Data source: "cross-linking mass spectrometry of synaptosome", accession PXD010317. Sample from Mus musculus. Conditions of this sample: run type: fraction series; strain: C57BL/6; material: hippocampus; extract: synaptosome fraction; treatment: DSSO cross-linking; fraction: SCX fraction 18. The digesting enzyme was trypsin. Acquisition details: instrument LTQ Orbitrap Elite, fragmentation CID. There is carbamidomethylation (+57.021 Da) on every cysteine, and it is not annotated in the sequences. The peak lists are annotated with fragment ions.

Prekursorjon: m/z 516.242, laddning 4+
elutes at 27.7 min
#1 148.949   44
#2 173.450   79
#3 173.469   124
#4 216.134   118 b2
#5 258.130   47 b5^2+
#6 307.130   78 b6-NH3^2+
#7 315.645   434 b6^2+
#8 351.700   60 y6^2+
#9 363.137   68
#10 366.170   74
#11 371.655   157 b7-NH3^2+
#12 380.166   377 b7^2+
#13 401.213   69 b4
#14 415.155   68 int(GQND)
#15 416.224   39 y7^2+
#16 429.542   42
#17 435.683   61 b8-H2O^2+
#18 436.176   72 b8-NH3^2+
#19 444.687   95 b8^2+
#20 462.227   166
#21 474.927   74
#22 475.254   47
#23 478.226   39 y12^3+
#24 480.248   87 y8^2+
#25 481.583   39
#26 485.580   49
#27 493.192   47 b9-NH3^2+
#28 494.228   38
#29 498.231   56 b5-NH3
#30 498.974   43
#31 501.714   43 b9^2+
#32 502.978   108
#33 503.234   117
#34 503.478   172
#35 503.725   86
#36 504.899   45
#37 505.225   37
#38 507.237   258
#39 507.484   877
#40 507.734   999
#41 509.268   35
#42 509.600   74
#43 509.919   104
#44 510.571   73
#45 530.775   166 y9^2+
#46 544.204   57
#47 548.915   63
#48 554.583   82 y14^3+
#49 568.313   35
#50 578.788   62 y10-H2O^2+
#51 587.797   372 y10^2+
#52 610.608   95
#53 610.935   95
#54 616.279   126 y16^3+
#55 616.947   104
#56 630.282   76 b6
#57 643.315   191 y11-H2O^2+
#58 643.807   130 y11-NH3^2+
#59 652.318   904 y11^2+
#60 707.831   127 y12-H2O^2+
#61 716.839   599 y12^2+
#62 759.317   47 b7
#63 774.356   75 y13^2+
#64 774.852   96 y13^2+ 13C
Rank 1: SKGQNDEENTQEAPQMKK
Est. probability: 0.99
Modifications: none; Matched intensity: 54%; Order not shown by the fragments: S1-K2, G3-Q4, A13-K18